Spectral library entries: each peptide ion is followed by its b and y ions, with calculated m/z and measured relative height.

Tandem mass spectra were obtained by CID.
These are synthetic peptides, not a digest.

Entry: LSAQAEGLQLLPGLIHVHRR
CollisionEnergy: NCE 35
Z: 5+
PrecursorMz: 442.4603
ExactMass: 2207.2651
mz: [175.1190, 201.1234, 235.4736, 272.1605, 284.1773, 310.8630, 329.8701, 331.2201, 352.7068, 362.2211, 400.2191, 409.2488, 465.7909, 468.2790, 471.2562, 480.2966, 494.3016, 517.9913, 536.9985, 542.8279, 580.0127, 599.3700, 600.2988, 603.6917, 655.9120, 657.3203, 719.9413, 770.4043, 898.4629, 1011.5469]
abundance: [1, 6, 2, 2, 2, 4, 3, 1, 1, 72, 38, 3, 2, 1, 34, 49, 3, 5, 36, 100, 5, 6, 10, 2, 3, 15, 4, 4, 12, 2]
assignment: ["y1", "b2", "y5^3", "b3", "y4^2", "y7^3", "y8^3", "y2", "y5^2", "y9^3", "b4", "y6^2", "y7^2", "y3", "b5", "y12^3", "y8^2", "y13^3", "y14^3", "y9^2", "y15^3", "y10^2", "b6", "y16^3", "y11^2", "b7", "y12^2", "b8", "b9", "b10"]

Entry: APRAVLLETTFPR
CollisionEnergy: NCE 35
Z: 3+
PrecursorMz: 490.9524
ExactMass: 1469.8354
mz: [175.1190, 260.6476, 272.1717, 304.6976, 311.1714, 361.2396, 375.6927, 419.2401, 425.7609, 432.2347, 476.2847, 495.3038, 520.2878, 526.8086, 600.3428, 608.3879, 621.3355, 721.4719, 750.3781, 850.5145]
abundance: [3, 6, 41, 12, 22, 66, 19, 100, 72, 16, 78, 9, 59, 69, 16, 53, 75, 41, 31, 16]
assignment: ["y1", "y4^2", "y2", "b6^2", "y5^2", "b7^2", "y6^2", "y3", "b8^2", "y7^2", "b9^2", "b5", "y4", "b10^2", "b11^2", "b6", "y5", "b7", "y6", "b8"]

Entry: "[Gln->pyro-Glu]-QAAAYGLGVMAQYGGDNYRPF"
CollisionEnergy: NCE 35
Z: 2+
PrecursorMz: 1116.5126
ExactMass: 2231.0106
mz: [325.1506, 419.2401, 488.2140, 545.2354, 582.3035, 608.7727, 658.3195, 696.3464, 715.3409, 787.8564, 811.3734, 814.4094, 844.3985, 868.3948, 872.9092, 925.4163, 945.4499, 954.4409, 985.4467, 989.9595, 1016.4870, 1025.4780, 1033.9730, 1060.9966, 1088.4796, 1144.5455, 1216.5382, 1287.5753, 1307.6089, 1364.6304, 1418.6157, 1421.6519, 1517.6842, 1536.6787, 1574.7057, 1650.7217, 1687.7897, 1744.8112, 1813.7850, 1969.8861]
abundance: [4, 28, 13, 38, 12, 1, 37, 15, 58, 3, 13, 94, 1, 33, 37, 86, 47, 54, 21, 23, 40, 27, 6, 6, 100, 7, 35, 54, 75, 10, 75, 5, 7, 1, 38, 5, 3, 12, 31, 71]
assignment: ["b4", "y3", "b5", "b6", "y4", "y10^2", "b7", "y5", "b8", "y14^2", "y6", "b9", "y15^2", "y7", "y16^2", "y8", "b10", "y17^2", "b19^2", "y18^2", "b11", "y19^2", "b20^2", "y20^2", "y9", "b12", "y10", "y11", "b13", "b14", "y12", "b15", "y13", "b16", "y14", "b17", "y15", "y16", "b18", "b19"]

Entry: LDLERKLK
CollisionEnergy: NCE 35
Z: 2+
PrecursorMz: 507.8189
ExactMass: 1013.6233
mz: [147.1128, 229.1183, 260.1969, 314.1767, 337.2214, 342.2024, 378.2242, 388.2918, 393.7634, 434.7662, 451.2769, 471.2449, 544.3929, 627.3461, 673.4355, 755.4410, 786.5196, 868.5251, 901.5466]
abundance: [2, 6, 8, 1, 2, 4, 3, 4, 100, 24, 34, 5, 16, 4, 6, 20, 8, 31, 3]
assignment: ["y1", "b2", "y2", "b5^2", "y5^2", "b3", "b6^2", "y3", "y6^2", "b7^2", "y7^2", "b4", "y4", "b5", "y5", "b6", "y6", "b7", "y7"]

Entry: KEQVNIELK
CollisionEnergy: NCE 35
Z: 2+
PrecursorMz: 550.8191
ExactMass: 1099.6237
mz: [243.1396, 258.1448, 260.1969, 356.7030, 386.2034, 389.2395, 421.2243, 485.2718, 486.7717, 502.3235, 599.3148, 616.3665, 712.3988, 715.4349, 841.4414, 843.4935, 954.5255, 972.5360]
abundance: [3, 5, 51, 1, 2, 9, 1, 6, 1, 7, 5, 19, 11, 23, 94, 52, 41, 100]
assignment: ["b4^2", "b2", "y2", "b6^2", "b3", "y3", "b7^2", "b4", "y8^2", "y4", "b5", "y5", "b6", "y6", "b7", "y7", "b8", "y8"]

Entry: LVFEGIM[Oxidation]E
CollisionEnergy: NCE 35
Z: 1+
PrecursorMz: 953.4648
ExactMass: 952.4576
mz: [295.0958, 360.2282, 408.1799, 465.2014, 489.2708, 546.2922, 594.2440, 659.3763, 741.3124, 806.4117, 840.3808]
abundance: [13, 3, 6, 16, 4, 18, 30, 67, 100, 47, 2]
assignment: ["y2", "b3", "y3", "y4", "b4", "b5", "y5", "b6", "y6", "b7", "y7"]

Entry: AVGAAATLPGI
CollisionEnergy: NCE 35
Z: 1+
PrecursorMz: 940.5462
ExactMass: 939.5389
mz: [286.1761, 399.2602, 441.2456, 542.2933, 655.3774, 752.4301, 770.4407, 809.4516, 869.5091]
abundance: [1, 3, 3, 6, 100, 6, 3, 9, 3]
assignment: ["y3", "y4", "b6", "b7", "b8", "b9", "y9", "b10", "y10"]

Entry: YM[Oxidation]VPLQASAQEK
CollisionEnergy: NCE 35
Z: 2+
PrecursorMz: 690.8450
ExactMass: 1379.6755
mz: [276.1554, 311.1060, 381.1931, 404.2140, 410.1744, 475.2511, 486.2614, 535.7957, 562.2831, 609.3134, 620.3112, 633.3203, 748.3698, 761.3788, 819.4069, 874.4629, 906.4390, 971.5156, 977.4761, 1070.5841, 1105.5347, 1234.5773]
abundance: [1, 26, 1, 1, 27, 2, 4, 15, 7, 2, 3, 10, 4, 4, 4, 3, 2, 100, 2, 27, 2, 2]
assignment: ["y2", "b2", "y7^2", "y3", "b3", "y4", "y9^2", "y10^2", "y5", "y11^2", "b5", "y6", "b6", "y7", "b7", "y8", "b8", "y9", "b9", "y10", "b10", "b11"]

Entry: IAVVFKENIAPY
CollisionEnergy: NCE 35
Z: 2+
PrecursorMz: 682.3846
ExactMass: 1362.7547
mz: [279.1339, 284.1969, 350.1711, 383.2653, 530.3337, 543.3213, 577.2980, 590.3240, 591.8477, 787.4713, 834.4356, 901.5142, 981.5040, 1014.5983, 1080.5724, 1085.6354, 1179.6409]
abundance: [77, 3, 19, 3, 3, 2, 1, 4, 4, 1, 5, 5, 11, 27, 6, 100, 2]
assignment: ["y2", "b3", "y3", "b4", "b5", "b10^2", "y5", "y10^2", "b11^2", "b7", "y7", "b8", "y8", "b9", "y9", "b10", "y10"]

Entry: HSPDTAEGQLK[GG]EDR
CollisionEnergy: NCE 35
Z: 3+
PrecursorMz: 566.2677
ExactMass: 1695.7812
mz: [175.1190, 225.0982, 290.1459, 305.1350, 322.1510, 331.1668, 369.6563, 387.7089, 398.1670, 419.1885, 437.1779, 451.7382, 462.1963, 480.2489, 518.7383, 538.2256, 544.7702, 580.2888, 609.2627, 630.8126, 639.8073, 661.3264, 688.3260, 704.3286, 736.8524, 738.3053, 761.8420, 774.4105, 780.3685, 795.3268, 902.4690, 923.3854, 959.4905, 1036.4694, 1088.5331]
abundance: [8, 13, 23, 1, 1, 11, 3, 23, 8, 42, 9, 8, 2, 53, 14, 17, 32, 1, 19, 23, 4, 72, 2, 10, 100, 46, 14, 39, 27, 5, 4, 22, 13, 9, 4]
assignment: ["y1", "b2", "y2", "b6^2", "b3", "y4^2", "b7^2", "y5^2", "b8^2", "y3", "b4", "y6^2", "b9^2", "y7^2", "b10^2", "b5", "y8^2", "y9^2", "b6", "y10^2", "b11^2", "y4", "y11^2", "b12^2", "y12^2", "b7", "b13^2", "y5", "y13^2", "b8", "y6", "b9", "y7", "b10", "y8"]

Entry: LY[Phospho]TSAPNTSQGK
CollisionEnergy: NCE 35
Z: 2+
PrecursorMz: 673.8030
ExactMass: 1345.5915
mz: [357.1210, 419.2249, 458.1687, 520.2725, 545.2007, 616.2378, 617.2610, 634.3155, 713.2906, 731.3682, 802.4053, 889.4374, 928.3812, 990.4850, 1143.4718]
abundance: [20, 3, 11, 2, 5, 26, 4, 3, 3, 100, 13, 18, 1, 38, 2]
assignment: ["b2", "y4", "b3", "y5", "b4", "b5", "y11^2", "y6", "b6", "y7", "y8", "y9", "b8", "y10", "b10"]